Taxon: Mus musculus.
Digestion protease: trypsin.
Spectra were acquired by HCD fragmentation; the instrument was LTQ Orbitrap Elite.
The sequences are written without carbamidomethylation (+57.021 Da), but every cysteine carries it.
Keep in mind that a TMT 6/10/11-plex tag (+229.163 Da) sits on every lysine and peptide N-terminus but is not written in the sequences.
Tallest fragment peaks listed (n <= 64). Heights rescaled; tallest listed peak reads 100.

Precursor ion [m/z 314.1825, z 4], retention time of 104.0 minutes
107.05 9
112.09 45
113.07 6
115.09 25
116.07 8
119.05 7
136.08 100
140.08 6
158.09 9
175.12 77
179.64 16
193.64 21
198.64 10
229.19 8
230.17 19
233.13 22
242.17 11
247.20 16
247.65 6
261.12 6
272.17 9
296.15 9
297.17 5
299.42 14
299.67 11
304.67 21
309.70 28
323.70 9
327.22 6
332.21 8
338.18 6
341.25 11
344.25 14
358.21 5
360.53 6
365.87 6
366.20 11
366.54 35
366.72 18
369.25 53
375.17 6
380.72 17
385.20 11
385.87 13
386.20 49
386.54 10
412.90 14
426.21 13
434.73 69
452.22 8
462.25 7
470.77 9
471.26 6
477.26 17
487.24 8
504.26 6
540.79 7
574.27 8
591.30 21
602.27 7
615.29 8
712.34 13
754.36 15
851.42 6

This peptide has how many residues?
It contains 7 residues.

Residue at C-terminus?
Arginine (R).

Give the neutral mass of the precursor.
Taking the proton mass 1.00728 off the m/z and then multiplying by 4 gives 1252.701 Da.

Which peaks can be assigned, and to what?
y1 at 175.12, y3++ at 247.65, y4++ at 304.67, y5++ at 386.20, y6++ at 434.73, b1++ at 193.64, b2++ at 242.17, b3++ at 323.70, b4++ at 380.72, b5++ at 462.25, y1-NH3 at 158.09, y3-NH3 at 477.26, y4-NH3 at 591.30, y4-NH3++ at 296.15, y5-NH3 at 754.36, y6-NH3 at 851.42, y6-NH3++ at 426.21, int. PY-CO at 233.13, int. PY at 261.12, int. PYN at 375.17, imm(R-NH3) at 112.09, imm(Y) at 136.08, whole tag at 230.17

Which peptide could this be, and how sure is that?
RPYNYRR
Certainty: high

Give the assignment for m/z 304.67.
The m/z 304.67 peak is y4++, meaning the last 4 residues (NYRR), charge 2+.

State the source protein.
Y-box-binding protein 3 (Ybx3, Q9JKB3), residues 320 to 326 (shared; other genes: 1).

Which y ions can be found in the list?
y1, y3, y4, y5 and y6.